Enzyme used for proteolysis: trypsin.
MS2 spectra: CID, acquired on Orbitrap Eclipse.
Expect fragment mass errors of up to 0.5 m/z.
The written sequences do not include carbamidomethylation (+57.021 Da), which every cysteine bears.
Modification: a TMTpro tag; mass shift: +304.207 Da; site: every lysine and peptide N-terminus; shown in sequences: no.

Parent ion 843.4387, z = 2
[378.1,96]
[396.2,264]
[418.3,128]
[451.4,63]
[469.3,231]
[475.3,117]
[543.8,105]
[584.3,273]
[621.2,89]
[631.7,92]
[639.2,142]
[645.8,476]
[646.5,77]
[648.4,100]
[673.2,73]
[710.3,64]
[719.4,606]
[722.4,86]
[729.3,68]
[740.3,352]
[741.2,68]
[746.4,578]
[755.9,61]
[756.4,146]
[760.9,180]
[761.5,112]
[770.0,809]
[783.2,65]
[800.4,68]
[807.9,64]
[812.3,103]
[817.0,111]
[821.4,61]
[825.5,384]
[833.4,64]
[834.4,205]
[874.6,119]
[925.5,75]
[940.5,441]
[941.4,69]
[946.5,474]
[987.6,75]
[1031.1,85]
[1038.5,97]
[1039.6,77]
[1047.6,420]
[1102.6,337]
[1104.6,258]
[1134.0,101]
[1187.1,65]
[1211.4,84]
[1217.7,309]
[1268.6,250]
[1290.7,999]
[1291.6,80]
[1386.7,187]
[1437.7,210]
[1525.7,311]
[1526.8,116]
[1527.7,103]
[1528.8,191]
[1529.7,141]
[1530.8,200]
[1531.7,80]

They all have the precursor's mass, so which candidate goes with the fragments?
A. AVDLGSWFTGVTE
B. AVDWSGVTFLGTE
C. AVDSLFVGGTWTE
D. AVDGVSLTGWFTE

AVDGVSLTGWFTE, option D. The number of matched b and y ions is 4 for A, 3 for B, 3 for C and 14 for D.

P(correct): 0.99
Peak labels: {"y3": 396.2, "y5": 639.2, "y6": 740.3, "y8": 940.5, "y11": 1211.4, "b2": 475.3, "b5": 746.4, "b6": 833.4, "b7": 946.5, "b8": 1047.6, "b9": 1104.6, "b10": 1290.7, "b11": 1437.7, "y3-H2O": 378.1, "y5-H2O": 621.2, "prec-H2O++": 834.4, "y6 isotope": 741.2, "y8 isotope": 941.4, "b10 isotope": 1291.6}